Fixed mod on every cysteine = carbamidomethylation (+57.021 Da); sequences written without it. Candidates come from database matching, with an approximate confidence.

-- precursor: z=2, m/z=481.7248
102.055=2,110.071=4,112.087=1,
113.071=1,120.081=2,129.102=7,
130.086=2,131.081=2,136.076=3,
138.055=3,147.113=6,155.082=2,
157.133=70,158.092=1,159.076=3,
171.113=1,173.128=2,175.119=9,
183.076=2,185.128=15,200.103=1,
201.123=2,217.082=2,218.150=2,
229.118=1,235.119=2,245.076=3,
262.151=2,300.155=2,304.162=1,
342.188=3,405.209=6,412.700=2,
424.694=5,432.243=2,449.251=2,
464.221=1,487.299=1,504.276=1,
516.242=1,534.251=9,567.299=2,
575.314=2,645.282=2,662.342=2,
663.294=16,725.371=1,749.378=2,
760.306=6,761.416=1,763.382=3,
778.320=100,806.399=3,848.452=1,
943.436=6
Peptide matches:
1. AIDEETER (confidence 99%)
Mods: none | Elemental formula: C38H63N11O18 | Calculated mass: 961.4353 Da | Precursor error: -0.2 ppm | Backbone bonds with an ion: 6 of 7 | Neutral mass: 961.435 Da
Matched peaks:
y1 175.119
y2 304.162
y3 405.209
y4 534.251
y5 663.294
y6 778.320
b2 185.128
b3 300.155
y1-NH3 158.092
y4-H2O 516.242
y5-H2O 645.282
y6-H2O 760.306
a2 157.133
internal-ID-CO 201.123
internal-DE-CO 217.082
internal-ID 229.118
internal-DE 245.076
imm(E) 102.055
imm(R-NH3) 112.087

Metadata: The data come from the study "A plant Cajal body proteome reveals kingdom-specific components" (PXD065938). Sample: Nicotiana benthamiana. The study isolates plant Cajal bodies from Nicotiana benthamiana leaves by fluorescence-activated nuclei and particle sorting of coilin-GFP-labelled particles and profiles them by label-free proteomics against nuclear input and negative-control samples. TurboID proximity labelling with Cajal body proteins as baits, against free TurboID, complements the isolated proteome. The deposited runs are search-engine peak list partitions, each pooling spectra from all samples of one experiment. Experimental condition: material: leaf nuclear fractions and isolated Cajal bodies; extract: fluorescence-activated sorted nuclei and particles, crosslink reversed; method: label-free, Orbitrap Exploris 480, top20 HCD; pooled peak list. Protease for the digest: trypsin. The peak lists were processed by MaxQuant, which moves fragments of known charge to their 1+ m/z.